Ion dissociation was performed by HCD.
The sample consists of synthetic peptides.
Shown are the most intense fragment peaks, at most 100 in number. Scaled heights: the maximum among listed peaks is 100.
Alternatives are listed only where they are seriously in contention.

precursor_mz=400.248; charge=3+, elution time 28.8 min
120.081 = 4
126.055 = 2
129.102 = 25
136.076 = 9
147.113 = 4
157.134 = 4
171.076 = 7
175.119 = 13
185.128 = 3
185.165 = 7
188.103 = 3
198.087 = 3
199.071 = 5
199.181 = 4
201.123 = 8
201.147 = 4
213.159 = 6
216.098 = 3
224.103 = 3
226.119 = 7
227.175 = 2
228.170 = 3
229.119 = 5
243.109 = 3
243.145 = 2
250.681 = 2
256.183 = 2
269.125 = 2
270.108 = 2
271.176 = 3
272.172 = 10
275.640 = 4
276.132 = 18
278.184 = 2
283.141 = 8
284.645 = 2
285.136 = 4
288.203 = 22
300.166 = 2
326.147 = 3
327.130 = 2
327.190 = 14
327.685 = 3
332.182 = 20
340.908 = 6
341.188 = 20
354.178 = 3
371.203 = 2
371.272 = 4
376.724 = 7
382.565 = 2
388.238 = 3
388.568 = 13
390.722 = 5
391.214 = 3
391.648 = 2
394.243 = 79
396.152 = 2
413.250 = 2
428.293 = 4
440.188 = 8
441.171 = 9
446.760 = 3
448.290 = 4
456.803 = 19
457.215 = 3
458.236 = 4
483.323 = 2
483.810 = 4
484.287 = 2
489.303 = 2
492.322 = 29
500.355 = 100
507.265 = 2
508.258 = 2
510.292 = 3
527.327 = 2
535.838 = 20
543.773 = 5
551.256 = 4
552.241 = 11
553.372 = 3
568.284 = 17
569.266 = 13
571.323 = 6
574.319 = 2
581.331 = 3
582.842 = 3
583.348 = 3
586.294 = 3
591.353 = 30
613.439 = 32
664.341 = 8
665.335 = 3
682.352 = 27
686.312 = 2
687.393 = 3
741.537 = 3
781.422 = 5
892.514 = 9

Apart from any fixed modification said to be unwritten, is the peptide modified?
No modification to report.

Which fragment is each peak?
y1+ +R: 175.119
y2+ +I: 288.203
y3++ +L: 201.147
y4+ +V: 500.355
y4++: 250.681
y5+ +L: 613.439
y6+ +K: 741.537
y6++: 371.272
y7++ +N: 428.293
y8++ +G: 456.803
y9++ +A: 492.322
y10++ +S: 535.838
b2+ +QS: 216.098
b6+: 586.294
y2-NH3+: 271.176
y8-NH3++: 448.290
y9-NH3++: 483.810
y10-NH3++: 527.327
b2-H2O+: 198.087
b2-NH3+: 199.071
b3-H2O+: 269.125
b3-NH3+: 270.108
b4-H2O+: 326.147
b4-NH3+: 327.130
b5-H2O+: 440.188
b5-NH3+: 441.171
b6-H2O+: 568.284
b6-NH3+: 569.266
b6-H2O++: 284.645
b6-NH3++: 285.136
b7-NH3+: 682.352
b7-H2O++: 341.188
b8-NH3+: 781.422
b8-H2O++: 390.722
b8-NH3++: 391.214
a2+: 188.103
parent-H2O+++: 394.243
int LV-CO: 185.165
int LI-CO: 199.181
int LV: 213.159
int LI: 227.175
int AGN: 243.109
int NK: 243.145
int GNK: 300.166
int AGNK: 371.203
int GNKL: 413.250

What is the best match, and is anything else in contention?
- QSAGNKLVLIR [0.99]

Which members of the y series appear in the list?
y1, y2, y3, y4, y5, y6, y7, y8, y9 and y10.

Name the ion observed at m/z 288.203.
m/z 288.203 is due to y2+, that is, the last 2 residues (IR), charge 1+.

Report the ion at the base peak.
The ion observed at m/z 500.355 is y4+. It represents the last 4 residues (VLIR), charge 1+.